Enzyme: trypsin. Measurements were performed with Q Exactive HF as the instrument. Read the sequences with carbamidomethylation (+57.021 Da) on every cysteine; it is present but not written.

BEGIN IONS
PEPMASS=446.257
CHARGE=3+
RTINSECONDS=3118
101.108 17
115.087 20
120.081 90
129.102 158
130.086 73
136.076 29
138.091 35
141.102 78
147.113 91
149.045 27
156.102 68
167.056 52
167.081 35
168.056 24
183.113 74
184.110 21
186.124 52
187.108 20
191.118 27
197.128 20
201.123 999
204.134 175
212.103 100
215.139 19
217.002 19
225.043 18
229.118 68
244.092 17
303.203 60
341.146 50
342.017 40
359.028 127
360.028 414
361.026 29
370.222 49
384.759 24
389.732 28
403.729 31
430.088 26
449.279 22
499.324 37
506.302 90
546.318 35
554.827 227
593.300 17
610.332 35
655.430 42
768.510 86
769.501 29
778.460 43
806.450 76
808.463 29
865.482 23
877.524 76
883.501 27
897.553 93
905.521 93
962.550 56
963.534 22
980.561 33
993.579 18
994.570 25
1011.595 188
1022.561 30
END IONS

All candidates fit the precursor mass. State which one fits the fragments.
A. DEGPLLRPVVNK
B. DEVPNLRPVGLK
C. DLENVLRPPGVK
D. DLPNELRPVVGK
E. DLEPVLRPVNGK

DLPNELRPVVGK, choice D. In terms of matched b and y ions, the counts are 1 for A, 1 for B, 4 for C, 13 for D and 4 for E.

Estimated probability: 0.99
Assigned peaks: 201.12 [a2+], 554.83 [y10++], 1011.60 [y9+], 204.13 [y2+], 129.10 [y1-H2O+], 212.10 [PN internal], 897.55 [y8+], 147.11 [y1+], 506.30 [y9++], 768.51 [y7+], 130.09 [y1-NH3+], 229.12 [b2+], 303.20 [y3+], 186.12 [y2-H2O+], 341.15 [PNE internal], 370.22 [y10+++], 655.43 [y6+], 499.32 [y5+], 546.32 [y10-NH3++], 610.33 [PNELR internal], 994.57 [y9-NH3+], 384.76 [y7++], 449.28 [y8++], 184.11 [PN-CO internal], 187.11 [y2-NH3+], 197.13 [PV internal], 993.58 [y9-H2O+], 244.09 [NE internal], 101.11 [immonium K]